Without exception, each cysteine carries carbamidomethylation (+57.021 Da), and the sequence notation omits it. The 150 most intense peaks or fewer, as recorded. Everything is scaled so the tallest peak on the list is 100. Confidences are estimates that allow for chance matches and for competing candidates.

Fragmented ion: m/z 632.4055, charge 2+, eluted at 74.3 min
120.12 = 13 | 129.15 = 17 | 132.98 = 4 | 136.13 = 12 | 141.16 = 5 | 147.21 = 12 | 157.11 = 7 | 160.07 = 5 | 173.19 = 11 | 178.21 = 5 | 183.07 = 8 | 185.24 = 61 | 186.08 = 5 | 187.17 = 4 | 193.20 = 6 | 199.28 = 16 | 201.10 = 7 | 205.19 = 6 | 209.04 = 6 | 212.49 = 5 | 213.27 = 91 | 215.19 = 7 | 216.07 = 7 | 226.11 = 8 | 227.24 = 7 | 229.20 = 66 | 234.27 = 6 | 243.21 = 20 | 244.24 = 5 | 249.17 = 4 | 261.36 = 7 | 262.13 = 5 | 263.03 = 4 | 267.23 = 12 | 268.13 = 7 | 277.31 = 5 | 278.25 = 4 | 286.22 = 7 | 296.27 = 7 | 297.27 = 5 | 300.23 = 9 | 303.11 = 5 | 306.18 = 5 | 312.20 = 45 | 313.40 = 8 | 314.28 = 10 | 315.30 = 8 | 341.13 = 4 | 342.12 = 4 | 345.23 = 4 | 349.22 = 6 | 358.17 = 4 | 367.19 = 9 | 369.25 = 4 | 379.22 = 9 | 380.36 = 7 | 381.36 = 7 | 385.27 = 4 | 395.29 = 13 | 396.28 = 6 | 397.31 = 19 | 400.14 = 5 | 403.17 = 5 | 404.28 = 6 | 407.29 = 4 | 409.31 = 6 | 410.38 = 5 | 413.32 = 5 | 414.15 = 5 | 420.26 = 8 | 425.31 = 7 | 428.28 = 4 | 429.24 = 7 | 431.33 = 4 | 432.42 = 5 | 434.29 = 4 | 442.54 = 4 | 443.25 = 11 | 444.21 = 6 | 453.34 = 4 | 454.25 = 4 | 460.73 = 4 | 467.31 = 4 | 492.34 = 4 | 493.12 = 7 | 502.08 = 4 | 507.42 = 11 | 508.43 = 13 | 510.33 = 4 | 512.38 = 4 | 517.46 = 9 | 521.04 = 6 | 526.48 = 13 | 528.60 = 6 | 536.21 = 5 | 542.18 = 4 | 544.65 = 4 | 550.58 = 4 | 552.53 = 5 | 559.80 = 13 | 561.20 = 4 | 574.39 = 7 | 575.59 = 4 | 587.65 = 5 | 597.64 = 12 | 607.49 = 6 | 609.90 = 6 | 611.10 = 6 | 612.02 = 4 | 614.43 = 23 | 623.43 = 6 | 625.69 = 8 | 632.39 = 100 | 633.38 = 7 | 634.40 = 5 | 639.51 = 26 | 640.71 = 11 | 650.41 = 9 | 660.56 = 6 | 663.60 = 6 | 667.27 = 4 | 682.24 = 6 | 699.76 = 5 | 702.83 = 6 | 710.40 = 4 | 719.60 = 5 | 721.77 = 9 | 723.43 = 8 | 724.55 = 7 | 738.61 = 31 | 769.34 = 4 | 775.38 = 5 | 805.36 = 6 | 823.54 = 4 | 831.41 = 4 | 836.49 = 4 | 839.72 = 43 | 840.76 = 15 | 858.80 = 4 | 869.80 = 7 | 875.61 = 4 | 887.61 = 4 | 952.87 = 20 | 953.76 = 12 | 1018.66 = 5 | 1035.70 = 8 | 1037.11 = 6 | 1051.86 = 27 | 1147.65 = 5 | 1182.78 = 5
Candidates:
- LVVLTVNKPAPL, 99%
Formula: C60H106N14O15
Precursor error: +0.2 ppm
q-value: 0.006
Cleavage: one end was not made by the enzyme
Fragment assignments: 185.24 [a2+]; 213.27 [b2+]; 229.20 [y2+]; 300.23 [y3+]; 312.20 [b3+]; 379.22 [y4-H2O+]; 397.31 [y4+]; 507.42 [y5-H2O+]; 508.43 [b5-H2O+ or y5-NH3+]; 526.48 [b5+]; 607.49 [b6-H2O+]; 625.69 [b6+]; 639.51 [y6+]; 640.71 [y6+ isotope]; 738.61 [y7+]; 839.72 [y8+]; 840.76 [y8+ isotope]; 952.87 [y9+]; 953.76 [y9+ isotope]; 1035.70 [b10+]; 1051.86 [y10+]

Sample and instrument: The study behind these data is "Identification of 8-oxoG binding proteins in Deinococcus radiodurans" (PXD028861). The sample is from Deinococcus radiodurans R1 = ATCC 13939 = DSM 20539. The study searches for proteins in Deinococcus radiodurans that preferentially bind RNA carrying the oxidative lesion 8-oxoG. Whole-cell lysates were pulled down with biotinylated RNA oligonucleotides carrying 8-oxoG or unmodified guanine, and the bound proteins were identified by LC-MS/MS and compared between the two baits. Experimental condition: strain: R1 (ATCC 13939); material: whole-cell lysate; genotype: wild type; treatment: 8-oxoG-modified RNA bait; medium: TGY; time: harvested at OD600 0.8; extract: RNA affinity pull-down eluate. The digest was prepared with trypsin. Dissociation method: HCD. Fragment masses are of low resolution, good to about 0.5 m/z.